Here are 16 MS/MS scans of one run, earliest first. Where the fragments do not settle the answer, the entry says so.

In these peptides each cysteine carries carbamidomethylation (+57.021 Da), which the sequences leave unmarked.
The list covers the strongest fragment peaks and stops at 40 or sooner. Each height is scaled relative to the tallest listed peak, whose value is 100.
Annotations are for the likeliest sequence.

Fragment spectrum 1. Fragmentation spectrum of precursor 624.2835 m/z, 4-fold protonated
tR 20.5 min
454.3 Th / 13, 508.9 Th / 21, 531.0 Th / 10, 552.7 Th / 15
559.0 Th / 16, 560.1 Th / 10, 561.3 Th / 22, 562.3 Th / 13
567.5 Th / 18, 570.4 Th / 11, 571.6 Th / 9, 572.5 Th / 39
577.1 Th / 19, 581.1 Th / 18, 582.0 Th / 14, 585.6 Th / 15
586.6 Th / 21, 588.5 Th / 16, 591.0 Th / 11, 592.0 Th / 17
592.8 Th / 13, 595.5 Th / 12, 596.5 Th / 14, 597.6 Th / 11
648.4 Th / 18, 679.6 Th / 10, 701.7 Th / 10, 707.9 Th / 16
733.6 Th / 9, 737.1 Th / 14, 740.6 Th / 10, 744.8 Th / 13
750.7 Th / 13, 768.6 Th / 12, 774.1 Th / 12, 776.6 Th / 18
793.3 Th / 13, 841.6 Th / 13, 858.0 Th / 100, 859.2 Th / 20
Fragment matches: nothing assigned
Candidate peptides: unknown

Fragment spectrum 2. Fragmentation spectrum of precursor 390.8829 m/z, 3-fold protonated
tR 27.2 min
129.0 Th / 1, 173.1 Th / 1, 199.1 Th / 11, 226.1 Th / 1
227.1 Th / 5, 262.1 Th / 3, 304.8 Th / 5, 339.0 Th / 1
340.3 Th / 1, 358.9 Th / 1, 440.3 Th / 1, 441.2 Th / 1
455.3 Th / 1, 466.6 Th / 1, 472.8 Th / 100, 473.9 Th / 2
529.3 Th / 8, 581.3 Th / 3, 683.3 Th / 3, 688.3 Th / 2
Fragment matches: [(262.1, "y2"), (688.3, "y6"), (472.8, "y9²⁺"), (529.3, "y10²⁺"), (227.1, "b2"), (199.1, "a2")]
Candidate peptides:
  LIGAKPVN[Deamidated]DDK	very likely, 95%

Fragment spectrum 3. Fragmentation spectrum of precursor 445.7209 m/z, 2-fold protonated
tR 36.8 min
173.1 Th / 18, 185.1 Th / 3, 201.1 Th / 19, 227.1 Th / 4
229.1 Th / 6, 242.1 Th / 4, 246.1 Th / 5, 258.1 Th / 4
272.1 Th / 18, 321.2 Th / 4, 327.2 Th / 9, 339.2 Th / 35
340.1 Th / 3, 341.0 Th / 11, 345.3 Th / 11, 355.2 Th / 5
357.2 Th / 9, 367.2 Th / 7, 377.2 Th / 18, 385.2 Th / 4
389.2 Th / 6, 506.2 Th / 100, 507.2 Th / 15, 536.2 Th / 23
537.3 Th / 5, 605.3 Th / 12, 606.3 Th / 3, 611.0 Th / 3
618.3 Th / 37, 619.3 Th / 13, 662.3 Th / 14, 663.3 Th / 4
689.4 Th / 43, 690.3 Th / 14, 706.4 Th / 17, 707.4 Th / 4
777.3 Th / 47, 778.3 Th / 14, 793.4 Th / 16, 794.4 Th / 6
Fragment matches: [(246.1, "y2"), (377.2, "y3"), (506.2, "y4"), (605.3, "y5"), (662.3, "y6"), (777.3, "y7"), (389.2, "y7²⁺"), (385.2, "b4"), (367.2, "b4-H2O"), (201.1, "a2"), (258.1, "a3"), (357.2, "a4"), (507.2, "y4 isotope"), (606.3, "y5 isotope"), (663.3, "y6 isotope"), (778.3, "y7 isotope")]
Candidate peptides:
  LN[Deamidated]GVEMAR	near certain, 99%

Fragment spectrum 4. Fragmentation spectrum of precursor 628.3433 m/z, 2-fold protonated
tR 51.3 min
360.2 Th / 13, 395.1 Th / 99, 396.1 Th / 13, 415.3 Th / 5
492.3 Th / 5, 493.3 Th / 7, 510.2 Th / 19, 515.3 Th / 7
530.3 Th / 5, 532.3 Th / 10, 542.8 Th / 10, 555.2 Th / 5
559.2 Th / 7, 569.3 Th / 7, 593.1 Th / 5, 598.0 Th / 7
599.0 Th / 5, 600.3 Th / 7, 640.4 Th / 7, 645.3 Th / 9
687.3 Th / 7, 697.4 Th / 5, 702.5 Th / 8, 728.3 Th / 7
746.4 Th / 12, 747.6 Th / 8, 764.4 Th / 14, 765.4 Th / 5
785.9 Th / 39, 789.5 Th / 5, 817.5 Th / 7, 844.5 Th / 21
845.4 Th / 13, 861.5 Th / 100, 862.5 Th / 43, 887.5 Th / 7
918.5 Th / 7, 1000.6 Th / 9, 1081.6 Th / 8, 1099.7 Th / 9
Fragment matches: [(395.1, "y3"), (510.2, "y4"), (887.5, "y7"), (1000.6, "y8"), (1099.7, "y9"), (532.3, "b4"), (645.3, "b5"), (746.4, "b6"), (861.5, "b7"), (918.5, "b8"), (1081.6, "b9"), (493.3, "y4-NH3"), (515.3, "b4-NH3"), (728.3, "b6-H2O"), (844.5, "b7-NH3"), (396.1, "y3 isotope"), (747.6, "b6 isotope"), (845.4, "b7-NH3 isotope"), (862.5, "b7 isotope")]
Candidate peptides:
  RVLYITN[Deamidated]GYR	near certain, 99%

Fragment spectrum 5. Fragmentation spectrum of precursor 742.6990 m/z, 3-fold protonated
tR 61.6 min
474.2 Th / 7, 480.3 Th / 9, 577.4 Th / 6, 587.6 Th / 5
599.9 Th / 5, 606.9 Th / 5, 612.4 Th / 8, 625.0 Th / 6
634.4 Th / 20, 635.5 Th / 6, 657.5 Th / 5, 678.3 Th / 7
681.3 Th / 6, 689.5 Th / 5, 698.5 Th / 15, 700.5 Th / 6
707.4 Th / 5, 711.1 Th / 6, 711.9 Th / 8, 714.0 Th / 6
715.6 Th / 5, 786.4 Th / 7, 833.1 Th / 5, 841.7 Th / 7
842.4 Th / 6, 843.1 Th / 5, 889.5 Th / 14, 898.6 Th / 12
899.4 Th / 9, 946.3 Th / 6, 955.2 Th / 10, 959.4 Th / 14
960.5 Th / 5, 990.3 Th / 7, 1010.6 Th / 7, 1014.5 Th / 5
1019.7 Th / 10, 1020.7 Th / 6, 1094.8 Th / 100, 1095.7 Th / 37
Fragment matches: [(959.4, "y10"), (480.3, "y10²⁺"), (898.6, "y17²⁺"), (955.2, "y18²⁺"), (1019.7, "y19²⁺"), (657.5, "b6"), (634.4, "b11²⁺"), (889.5, "y17-H2O²⁺"), (960.5, "y10 isotope")]
Candidate peptides:
  STEIILLEDSKPGASSSPQTK + a calcium ion in place of two protons (+37.947 Da) (site open)	very likely, 90%

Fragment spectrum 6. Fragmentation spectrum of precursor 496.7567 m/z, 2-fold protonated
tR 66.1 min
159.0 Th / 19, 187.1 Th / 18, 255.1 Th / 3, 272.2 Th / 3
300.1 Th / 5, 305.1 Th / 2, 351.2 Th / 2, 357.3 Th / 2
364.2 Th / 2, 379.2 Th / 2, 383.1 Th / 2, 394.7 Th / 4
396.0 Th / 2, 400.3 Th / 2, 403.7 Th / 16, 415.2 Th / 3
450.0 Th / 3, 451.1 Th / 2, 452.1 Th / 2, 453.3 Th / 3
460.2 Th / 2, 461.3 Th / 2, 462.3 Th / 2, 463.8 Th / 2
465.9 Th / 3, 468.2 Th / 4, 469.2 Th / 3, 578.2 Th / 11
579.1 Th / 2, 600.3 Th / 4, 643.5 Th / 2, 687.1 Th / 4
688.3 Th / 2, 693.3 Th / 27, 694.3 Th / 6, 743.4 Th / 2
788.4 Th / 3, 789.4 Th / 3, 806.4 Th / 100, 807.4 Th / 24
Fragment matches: [(305.1, "y3"), (578.2, "y5"), (693.3, "y6"), (806.4, "y7"), (403.7, "y7²⁺"), (453.3, "y8²⁺"), (187.1, "b2"), (300.1, "b3"), (415.2, "b4"), (788.4, "y7-H2O"), (272.2, "a3"), (159.0, "imm(W)"), (579.1, "y5 isotope"), (694.3, "y6 isotope"), (807.4, "y7 isotope")]
Candidate peptides:
  SVLN[Deamidated]SWTGK	near certain, 99%

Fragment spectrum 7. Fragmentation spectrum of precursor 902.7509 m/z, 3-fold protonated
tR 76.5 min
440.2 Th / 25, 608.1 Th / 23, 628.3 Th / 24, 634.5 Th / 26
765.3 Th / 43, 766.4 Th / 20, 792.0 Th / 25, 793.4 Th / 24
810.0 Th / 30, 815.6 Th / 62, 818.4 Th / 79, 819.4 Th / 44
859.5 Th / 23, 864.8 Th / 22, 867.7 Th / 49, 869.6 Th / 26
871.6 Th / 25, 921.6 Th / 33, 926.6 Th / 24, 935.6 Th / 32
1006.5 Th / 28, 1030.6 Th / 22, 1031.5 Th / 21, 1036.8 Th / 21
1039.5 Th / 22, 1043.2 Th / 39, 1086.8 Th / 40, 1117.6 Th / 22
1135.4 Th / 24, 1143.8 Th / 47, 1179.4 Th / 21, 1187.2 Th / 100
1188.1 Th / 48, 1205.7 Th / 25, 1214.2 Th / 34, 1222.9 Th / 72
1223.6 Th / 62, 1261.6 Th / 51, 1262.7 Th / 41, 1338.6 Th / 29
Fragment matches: [(628.3, "y5"), (765.3, "y6"), (935.6, "y15²⁺"), (1043.2, "y17²⁺"), (1086.8, "y18²⁺"), (1143.8, "y19²⁺"), (1187.2, "y20²⁺"), (1222.9, "y21²⁺"), (815.6, "y21³⁺"), (864.8, "y22³⁺"), (1039.5, "b18²⁺"), (926.6, "y15-H2O²⁺"), (818.4, "b8-H2O"), (1030.6, "b18-H2O²⁺"), (766.4, "y6 isotope"), (819.4, "b8-H2O isotope")]
Candidate peptides:
  NFASNSSQHTFFTNEIDHLNPER via the M+1 peak	likely, 80%
  NFASNSSQHTFFTN[Deamidated]EIDHLNPER	long shot, 5%
The extra dalton could be deamidation or an isotope peak.

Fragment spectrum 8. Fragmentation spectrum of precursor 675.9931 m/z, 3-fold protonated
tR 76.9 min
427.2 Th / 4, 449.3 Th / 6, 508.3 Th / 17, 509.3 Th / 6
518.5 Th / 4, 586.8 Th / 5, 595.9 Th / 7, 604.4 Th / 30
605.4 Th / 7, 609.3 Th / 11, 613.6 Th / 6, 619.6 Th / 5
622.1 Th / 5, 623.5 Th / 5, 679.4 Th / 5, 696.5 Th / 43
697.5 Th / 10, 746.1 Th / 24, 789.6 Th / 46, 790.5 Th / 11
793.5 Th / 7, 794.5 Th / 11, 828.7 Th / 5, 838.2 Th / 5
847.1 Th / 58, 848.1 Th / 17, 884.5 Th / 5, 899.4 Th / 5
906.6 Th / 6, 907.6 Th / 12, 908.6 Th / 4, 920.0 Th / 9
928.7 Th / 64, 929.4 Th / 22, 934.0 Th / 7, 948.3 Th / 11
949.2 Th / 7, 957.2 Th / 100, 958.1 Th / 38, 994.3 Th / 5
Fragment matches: [(508.3, "y4"), (623.5, "y5"), (899.4, "y7"), (604.4, "y10²⁺"), (696.5, "y12²⁺"), (746.1, "y13²⁺"), (789.6, "y14²⁺"), (847.1, "y15²⁺"), (928.7, "y16²⁺"), (957.2, "y17²⁺"), (449.3, "b4"), (509.3, "y4 isotope")]
Candidate peptides:
  IGYDSVAIGNHEFDYGIR	near certain, 99%

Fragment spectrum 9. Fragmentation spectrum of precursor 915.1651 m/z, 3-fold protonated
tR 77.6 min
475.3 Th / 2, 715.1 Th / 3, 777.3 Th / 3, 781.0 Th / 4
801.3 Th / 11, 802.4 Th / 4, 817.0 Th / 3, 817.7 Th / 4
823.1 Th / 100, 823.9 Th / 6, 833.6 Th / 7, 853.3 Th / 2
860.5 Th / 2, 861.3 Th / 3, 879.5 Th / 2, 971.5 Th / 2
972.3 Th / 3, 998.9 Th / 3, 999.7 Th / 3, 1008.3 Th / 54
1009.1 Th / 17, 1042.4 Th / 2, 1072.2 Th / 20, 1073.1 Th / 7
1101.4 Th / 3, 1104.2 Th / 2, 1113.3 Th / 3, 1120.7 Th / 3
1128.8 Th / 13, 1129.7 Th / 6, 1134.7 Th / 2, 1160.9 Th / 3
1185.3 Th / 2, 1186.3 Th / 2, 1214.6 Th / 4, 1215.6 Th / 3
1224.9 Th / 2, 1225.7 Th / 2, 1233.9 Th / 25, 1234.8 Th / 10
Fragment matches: [(475.3, "y4"), (801.3, "y7"), (781.0, "y13²⁺"), (1008.3, "y17²⁺"), (1072.2, "y18²⁺"), (1128.8, "y19²⁺"), (1185.3, "y20²⁺"), (1233.9, "y21²⁺"), (823.1, "y21³⁺"), (971.5, "b16²⁺"), (1134.7, "b19²⁺"), (802.4, "y7 isotope")]
Candidate peptides:
  YLPIIKPELDRYQAQIPNDNTIK via the M+1 peak	very likely, 90%

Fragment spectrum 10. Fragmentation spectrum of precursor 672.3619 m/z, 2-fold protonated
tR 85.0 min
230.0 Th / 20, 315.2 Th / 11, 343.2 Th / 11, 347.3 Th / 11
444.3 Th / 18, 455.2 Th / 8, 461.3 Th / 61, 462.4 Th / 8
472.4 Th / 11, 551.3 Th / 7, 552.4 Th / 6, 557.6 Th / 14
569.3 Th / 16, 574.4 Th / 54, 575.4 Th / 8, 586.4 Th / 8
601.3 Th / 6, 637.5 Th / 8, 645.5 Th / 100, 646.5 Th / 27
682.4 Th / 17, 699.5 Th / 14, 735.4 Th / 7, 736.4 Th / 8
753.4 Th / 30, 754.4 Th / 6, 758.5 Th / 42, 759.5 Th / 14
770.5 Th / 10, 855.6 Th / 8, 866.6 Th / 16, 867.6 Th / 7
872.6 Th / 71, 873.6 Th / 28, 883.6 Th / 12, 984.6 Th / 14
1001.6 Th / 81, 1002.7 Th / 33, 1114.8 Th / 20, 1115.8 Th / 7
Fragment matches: [(347.3, "y3"), (461.3, "y4"), (574.4, "y5"), (645.5, "y6"), (758.5, "y7"), (872.6, "y8"), (1001.6, "y9"), (1114.8, "y10"), (230.0, "b2"), (343.2, "b3"), (472.4, "b4"), (586.4, "b5"), (699.5, "b6"), (770.5, "b7"), (883.6, "b8"), (984.6, "y9-NH3"), (455.2, "b4-NH3"), (569.3, "b5-NH3"), (682.4, "b6-NH3"), (753.4, "b7-NH3"), (866.6, "b8-NH3"), (315.2, "a3"), (444.3, "a4 or y4-NH3"), (462.4, "y4 isotope"), (575.4, "y5 isotope"), (646.5, "y6 isotope"), (754.4, "b7-NH3 isotope"), (759.5, "y7 isotope"), (867.6, "b8-NH3 isotope"), (873.6, "y8 isotope"), (1002.7, "y9 isotope"), (1115.8, "y10 isotope")]
Candidate peptides:
  NN[Deamidated]IENLAINSLK	likely, 65%
  N[Deamidated]NIENLAINSLK	long shot, 30%
Positional isomers that this scan does not fully resolve.

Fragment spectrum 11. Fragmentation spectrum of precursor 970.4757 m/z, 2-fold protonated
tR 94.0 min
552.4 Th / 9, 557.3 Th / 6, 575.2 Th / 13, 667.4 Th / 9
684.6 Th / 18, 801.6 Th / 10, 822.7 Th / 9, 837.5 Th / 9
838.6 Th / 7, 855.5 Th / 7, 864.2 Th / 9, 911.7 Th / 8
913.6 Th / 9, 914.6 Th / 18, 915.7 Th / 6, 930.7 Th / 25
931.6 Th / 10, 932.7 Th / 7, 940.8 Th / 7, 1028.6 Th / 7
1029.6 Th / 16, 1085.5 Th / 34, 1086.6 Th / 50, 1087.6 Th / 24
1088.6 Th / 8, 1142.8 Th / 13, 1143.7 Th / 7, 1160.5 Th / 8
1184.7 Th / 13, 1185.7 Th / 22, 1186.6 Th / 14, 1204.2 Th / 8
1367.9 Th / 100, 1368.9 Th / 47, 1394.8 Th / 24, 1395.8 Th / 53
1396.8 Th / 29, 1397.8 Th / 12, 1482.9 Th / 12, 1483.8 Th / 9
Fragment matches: [(552.4, "y4"), (667.4, "y5"), (913.6, "y7"), (1028.6, "y8"), (1085.5, "y9"), (1184.7, "y10"), (1394.8, "y12"), (911.7, "b9"), (837.5, "b8-NH3")]
Candidate peptides:
  LNETSPIVGDFVDFEEK via the M+1 peak	toss-up, 60%
  LN[Deamidated]ETSPIVGDFVDFEEK	long shot, 30%
The extra dalton could be deamidation or an isotope peak.

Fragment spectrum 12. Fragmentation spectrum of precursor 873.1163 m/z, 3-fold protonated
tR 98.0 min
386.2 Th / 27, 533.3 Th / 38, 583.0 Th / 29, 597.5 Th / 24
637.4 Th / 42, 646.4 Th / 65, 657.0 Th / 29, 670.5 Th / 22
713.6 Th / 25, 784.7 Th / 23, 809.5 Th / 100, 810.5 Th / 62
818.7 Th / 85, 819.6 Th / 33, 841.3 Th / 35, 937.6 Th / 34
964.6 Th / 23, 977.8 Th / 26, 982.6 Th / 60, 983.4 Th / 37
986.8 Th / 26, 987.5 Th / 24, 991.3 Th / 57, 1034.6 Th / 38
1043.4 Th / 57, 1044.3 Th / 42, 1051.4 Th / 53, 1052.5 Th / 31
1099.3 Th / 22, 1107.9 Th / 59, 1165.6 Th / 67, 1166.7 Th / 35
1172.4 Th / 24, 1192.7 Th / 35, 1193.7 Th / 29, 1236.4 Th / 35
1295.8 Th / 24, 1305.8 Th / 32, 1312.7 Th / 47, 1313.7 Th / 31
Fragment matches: [(533.3, "y4"), (646.4, "y5"), (809.5, "y6"), (937.6, "y7"), (1165.6, "y9"), (1312.7, "y10"), (657.0, "y10²⁺"), (713.6, "y11²⁺"), (818.7, "y13²⁺"), (991.3, "y16²⁺"), (637.4, "b6"), (982.6, "b9"), (1192.7, "b11"), (1305.8, "b12"), (841.3, "b15²⁺"), (986.8, "b17²⁺"), (1043.4, "b18²⁺"), (1107.9, "b19²⁺"), (1172.4, "b20²⁺"), (1236.4, "b21²⁺"), (386.2, "y3-H2O"), (964.6, "b9-H2O"), (977.8, "b17-H2O²⁺"), (810.5, "y6 isotope"), (983.4, "b9 isotope"), (1166.7, "y9 isotope"), (1193.7, "b11 isotope"), (1313.7, "y10 isotope")]
Candidate peptides:
  ISN[Deamidated]AHIPFTPILFNNQYLEEQK	very likely, 90%

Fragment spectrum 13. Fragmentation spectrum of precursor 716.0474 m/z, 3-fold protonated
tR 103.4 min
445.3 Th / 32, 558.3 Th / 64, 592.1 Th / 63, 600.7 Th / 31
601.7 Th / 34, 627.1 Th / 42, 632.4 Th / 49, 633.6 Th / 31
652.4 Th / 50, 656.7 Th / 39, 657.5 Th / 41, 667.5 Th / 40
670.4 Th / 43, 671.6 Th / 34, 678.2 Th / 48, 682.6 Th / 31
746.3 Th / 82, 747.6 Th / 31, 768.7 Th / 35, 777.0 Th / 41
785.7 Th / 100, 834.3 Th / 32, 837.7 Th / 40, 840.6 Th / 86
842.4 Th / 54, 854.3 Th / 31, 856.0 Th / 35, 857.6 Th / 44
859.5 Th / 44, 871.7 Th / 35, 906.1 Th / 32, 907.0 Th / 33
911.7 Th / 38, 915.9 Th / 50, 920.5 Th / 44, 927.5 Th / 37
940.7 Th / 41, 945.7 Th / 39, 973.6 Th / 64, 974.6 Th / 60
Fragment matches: [(632.4, "y5"), (746.3, "y6"), (859.5, "y7"), (973.6, "y8"), (657.5, "y11²⁺"), (785.7, "y13²⁺"), (871.7, "b15²⁺")]
Candidate peptides:
  ESVFLQQININLNDLEQK via the M+1 peak	very likely, 90%

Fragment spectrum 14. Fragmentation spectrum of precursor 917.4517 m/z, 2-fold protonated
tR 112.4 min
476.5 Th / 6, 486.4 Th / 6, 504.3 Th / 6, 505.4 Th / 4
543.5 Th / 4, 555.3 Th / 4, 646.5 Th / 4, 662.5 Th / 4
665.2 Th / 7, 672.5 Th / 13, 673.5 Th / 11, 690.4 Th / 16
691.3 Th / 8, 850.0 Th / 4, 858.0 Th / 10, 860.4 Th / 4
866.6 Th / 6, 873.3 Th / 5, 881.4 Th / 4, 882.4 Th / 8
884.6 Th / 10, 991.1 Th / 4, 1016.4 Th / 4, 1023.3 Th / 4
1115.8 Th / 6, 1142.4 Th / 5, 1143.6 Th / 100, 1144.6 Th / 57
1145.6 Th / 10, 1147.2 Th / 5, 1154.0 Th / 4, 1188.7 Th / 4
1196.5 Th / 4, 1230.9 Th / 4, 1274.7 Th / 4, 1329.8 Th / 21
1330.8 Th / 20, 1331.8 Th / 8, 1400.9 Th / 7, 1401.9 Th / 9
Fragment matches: [(673.5, "y5"), (1143.6, "y9"), (1329.8, "y10"), (866.6, "y14²⁺"), (504.3, "b5"), (690.4, "b6"), (486.4, "b5-H2O"), (672.5, "b6-H2O"), (476.5, "a5"), (662.5, "a6"), (691.3, "b6 isotope"), (1144.6, "y9 isotope"), (1330.8, "y10 isotope")]
Candidate peptides:
  TALFAWPEPFSFYEK via the M+1 peak	very likely, 90%

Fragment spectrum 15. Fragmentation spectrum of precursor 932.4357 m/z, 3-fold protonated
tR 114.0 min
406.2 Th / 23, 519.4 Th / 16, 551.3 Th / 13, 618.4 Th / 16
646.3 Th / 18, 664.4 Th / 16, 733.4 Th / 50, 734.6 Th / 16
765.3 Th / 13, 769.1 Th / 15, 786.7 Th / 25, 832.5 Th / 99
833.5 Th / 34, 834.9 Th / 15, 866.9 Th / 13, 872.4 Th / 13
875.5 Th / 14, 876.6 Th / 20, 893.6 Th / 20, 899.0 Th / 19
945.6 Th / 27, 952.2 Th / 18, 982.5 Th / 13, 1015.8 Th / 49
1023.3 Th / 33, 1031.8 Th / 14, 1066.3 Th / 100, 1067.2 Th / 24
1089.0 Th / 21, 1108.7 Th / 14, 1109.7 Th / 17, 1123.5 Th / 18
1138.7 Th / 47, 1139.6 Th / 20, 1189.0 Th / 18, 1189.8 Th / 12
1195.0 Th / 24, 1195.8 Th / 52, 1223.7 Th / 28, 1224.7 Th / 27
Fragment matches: [(406.2, "y3"), (519.4, "y4"), (618.4, "y5"), (733.4, "y6"), (832.5, "y7"), (945.6, "y8"), (1108.7, "y9"), (1223.7, "y10"), (952.2, "y16²⁺"), (1015.8, "y17²⁺"), (1066.3, "y18²⁺"), (1123.5, "y19²⁺"), (551.3, "b4"), (664.4, "b5"), (765.3, "b6"), (893.6, "b7"), (982.5, "b16²⁺"), (1195.8, "b20²⁺"), (646.3, "b5-H2O"), (875.5, "b7-H2O"), (1023.3, "b17-H2O²⁺"), (833.5, "y7 isotope")]
Candidate peptides:
  WSNYLTQN[Deamidated]SQAN[Deamidated]YDYIVDVLMQK	toss-up, 40%
  WSNYLTQN[Deamidated]SQ[Deamidated]ANYDYIVDVLMQK	long shot, 20%
  WSNYLTQNSQ[Deamidated]AN[Deamidated]YDYIVDVLMQK	long shot, 20%
  WSNYLTQ[Deamidated]N[Deamidated]SQANYDYIVDVLMQK	long shot, 10%
Positional isomers that this scan does not fully resolve.

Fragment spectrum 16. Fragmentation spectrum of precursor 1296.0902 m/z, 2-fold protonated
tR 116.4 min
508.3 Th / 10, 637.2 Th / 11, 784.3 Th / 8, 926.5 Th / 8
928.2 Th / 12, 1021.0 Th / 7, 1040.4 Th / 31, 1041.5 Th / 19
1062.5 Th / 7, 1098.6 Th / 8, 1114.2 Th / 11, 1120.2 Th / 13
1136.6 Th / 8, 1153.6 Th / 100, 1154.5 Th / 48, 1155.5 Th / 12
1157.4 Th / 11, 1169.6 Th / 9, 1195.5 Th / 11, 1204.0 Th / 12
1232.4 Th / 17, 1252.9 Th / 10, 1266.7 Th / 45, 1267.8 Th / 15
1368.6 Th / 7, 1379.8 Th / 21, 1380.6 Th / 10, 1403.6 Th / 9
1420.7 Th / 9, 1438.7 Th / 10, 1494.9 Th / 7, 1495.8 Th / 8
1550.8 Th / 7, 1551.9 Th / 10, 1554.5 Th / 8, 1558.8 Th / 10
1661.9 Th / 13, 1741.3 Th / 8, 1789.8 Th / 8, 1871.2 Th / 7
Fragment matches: [(508.3, "y4"), (637.2, "y5"), (784.3, "y6"), (1040.4, "y8"), (1153.6, "y9"), (1266.7, "y10"), (1379.8, "y11"), (1494.9, "y12"), (1021.0, "y17²⁺"), (1550.8, "b14"), (1136.6, "y9-NH3"), (926.5, "y15-H2O²⁺"), (1420.7, "b13-NH3"), (1661.9, "b15-NH3"), (1789.8, "b16-NH3"), (1041.5, "y8 isotope"), (1154.5, "y9 isotope"), (1267.8, "y10 isotope"), (1380.6, "y11 isotope"), (1495.8, "y12 isotope")]
Candidate peptides:
  NSYGQGNNNFDLILQQFESDMR via the M+1 peak	toss-up, 55%
  NSYGQGNN[Deamidated]NFDLILQQFESDMR	long shot, 10%
  NSYGQGNNN[Deamidated]FDLILQQFESDMR	long shot, 5%
  NSYGQGN[Deamidated]NNFDLILQQFESDMR	long shot, 5%
The extra dalton could be deamidation or an isotope peak.

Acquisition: Organisms in this study: Mesomycoplasma hyopneumoniae 232 and Mycoplasma feriruminatoris. Experimental condition: strain: 232; material: cells; medium: Hayflick medium without glucose with 0.5% sodium pyruvate; time: 48 h growth. The proteins underwent trypsin digestion. Instrument: LTQ Orbitrap Velos; fragmentation: CID. Fragment masses are of low resolution, good to about 0.5 m/z.